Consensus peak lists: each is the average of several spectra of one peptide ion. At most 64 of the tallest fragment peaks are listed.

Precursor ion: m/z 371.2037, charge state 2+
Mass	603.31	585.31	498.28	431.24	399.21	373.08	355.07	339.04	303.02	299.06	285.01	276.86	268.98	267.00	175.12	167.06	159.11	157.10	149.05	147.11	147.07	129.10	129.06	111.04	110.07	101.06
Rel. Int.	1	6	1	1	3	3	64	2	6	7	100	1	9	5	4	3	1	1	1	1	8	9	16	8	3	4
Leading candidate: GVSVSHR
Probability: 0.90
Modified residues: none; Molecular formula: C30H52N12O10; Matched intensity: 10%; Bonds covered: 4 of 6; Source protein: 5-keto-4-deoxy-D-glucarate aldolase (garL, P23522); Species: Escherichia coli; Order not fixed by the main ion series: G1-V2, S5-H6
Peaks accounted for:
  129.10 a(2)
  585.31 y(5)
  175.12 y(1)
  110.07 Imm-H
  399.21 y(3)
  157.10 b(2)
  498.28 y(4)

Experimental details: The sample originates from Escherichia coli. Fragmentation: HCD.